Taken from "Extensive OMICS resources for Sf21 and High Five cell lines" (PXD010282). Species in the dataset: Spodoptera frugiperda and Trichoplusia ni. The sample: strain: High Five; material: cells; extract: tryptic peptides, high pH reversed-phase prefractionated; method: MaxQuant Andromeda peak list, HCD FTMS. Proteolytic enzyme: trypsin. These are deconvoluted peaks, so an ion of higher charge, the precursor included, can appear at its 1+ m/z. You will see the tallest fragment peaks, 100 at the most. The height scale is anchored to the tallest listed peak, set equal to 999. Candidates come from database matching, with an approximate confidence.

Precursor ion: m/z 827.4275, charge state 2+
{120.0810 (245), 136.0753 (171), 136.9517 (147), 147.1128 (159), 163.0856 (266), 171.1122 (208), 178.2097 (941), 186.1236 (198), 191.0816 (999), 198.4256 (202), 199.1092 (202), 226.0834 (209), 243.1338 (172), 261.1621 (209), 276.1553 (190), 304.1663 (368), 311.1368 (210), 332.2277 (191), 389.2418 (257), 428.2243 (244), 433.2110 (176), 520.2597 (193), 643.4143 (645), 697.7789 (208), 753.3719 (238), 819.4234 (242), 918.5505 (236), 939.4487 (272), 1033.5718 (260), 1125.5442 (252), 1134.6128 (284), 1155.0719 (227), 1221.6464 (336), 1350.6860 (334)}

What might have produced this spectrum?
1. (carb)-FLESTDFQPTIGKK (85%)

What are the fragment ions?
b1 = 191.0816; y6 = 643.4143; b2 = 304.1663; y11 = 1221.6464; y12 = 1350.6860; y10 = 1134.6128; a1 = 163.0856; y9 = 1033.5718; imm. F = 120.0810; y8 = 918.5505; int(IG) = 171.1122; int(PT) = 199.1092; int(GK) = 186.1236; y3 = 332.2277; b3 = 433.2110; int(LE) = 243.1338; y1 = 147.1128